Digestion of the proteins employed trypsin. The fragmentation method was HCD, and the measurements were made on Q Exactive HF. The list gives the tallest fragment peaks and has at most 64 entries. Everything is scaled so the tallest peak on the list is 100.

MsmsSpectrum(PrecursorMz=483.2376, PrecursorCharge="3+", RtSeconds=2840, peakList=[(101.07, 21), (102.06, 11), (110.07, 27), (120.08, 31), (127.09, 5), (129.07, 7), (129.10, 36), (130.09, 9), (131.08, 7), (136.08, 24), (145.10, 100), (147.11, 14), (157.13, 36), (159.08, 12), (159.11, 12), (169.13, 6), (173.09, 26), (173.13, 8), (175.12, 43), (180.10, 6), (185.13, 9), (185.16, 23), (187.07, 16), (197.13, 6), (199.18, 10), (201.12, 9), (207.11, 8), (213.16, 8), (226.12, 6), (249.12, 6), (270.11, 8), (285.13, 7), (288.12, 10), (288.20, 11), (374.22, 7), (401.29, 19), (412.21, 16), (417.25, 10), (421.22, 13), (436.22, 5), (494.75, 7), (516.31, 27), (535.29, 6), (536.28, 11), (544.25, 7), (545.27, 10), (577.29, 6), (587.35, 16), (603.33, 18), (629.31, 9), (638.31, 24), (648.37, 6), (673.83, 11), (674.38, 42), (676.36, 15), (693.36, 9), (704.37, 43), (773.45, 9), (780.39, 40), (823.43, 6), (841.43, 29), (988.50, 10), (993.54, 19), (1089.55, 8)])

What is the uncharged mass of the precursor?
A neutral mass of 1446.691 Da follows from (m/z − 1.00728) × 3.

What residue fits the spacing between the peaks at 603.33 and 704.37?
The gap equals 101.04 and corresponds to threonine (T), which has a residue mass of 101.05.

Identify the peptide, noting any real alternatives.
#1 TAGETFHTWLER, high

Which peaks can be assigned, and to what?
int AG-CO: 101.07
imm(E): 102.06
imm(H): 110.07
imm(F): 120.08
int AG: 129.07
a2+: 145.10
int GE-CO: 159.08
b2+: 173.09
y1+: 175.12
int GE: 187.07
int TF: 249.12
int GET-H2O: 270.11
int FH: 285.13
int GET: 288.12
y6-H2O++: 412.21
y3+: 417.25
y6++: 421.22
y7++: 494.75
y8-H2O++: 536.28
y8++: 545.27
y4+: 603.33
y10-H2O++: 629.31
y10++: 638.31
y11++: 673.83
y5+: 704.37
y6-H2O+: 823.43
y6+: 841.43
y7+: 988.50
y8+: 1089.55
Another precursor seems to contribute: VLDKGYVSADLLR/3 at m/z 483.61, with b2+ 213.16, y2+ 288.20, y3+ 401.29, y4+ 516.31, y5+ 587.35, y6+ 674.38, b6+ 676.36, y7+ 773.45, y9+ 993.54